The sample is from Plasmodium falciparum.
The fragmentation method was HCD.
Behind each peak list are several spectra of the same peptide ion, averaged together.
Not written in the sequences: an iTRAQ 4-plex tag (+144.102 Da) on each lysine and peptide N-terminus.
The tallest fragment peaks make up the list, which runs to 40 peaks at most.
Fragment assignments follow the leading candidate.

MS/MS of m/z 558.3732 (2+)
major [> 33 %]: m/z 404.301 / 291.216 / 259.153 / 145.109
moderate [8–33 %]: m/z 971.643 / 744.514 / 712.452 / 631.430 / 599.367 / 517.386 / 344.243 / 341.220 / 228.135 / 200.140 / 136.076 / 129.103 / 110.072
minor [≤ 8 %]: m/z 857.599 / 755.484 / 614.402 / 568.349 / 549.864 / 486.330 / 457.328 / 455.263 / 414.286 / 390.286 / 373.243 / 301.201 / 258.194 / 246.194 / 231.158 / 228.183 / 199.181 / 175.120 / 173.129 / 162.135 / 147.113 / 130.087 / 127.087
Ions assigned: 291.216: y1, 404.301: y2, 517.386: y3, 631.430: y4, 744.514: y5, 857.599: y6, 259.153: b1, 599.367: b4, 712.452: b5, 614.402: y4-NH3, 231.158: a1, 344.243: a2, 457.328: a3, 549.864: prec-NH3²⁺, 200.140: internal-IN-CO, 228.135: internal-IN, 341.220: internal-IIN, 145.109: tag ion
First choice: NIINLLK
Confidence: 65%
Lower-ranked matches: NIINLIK (35%)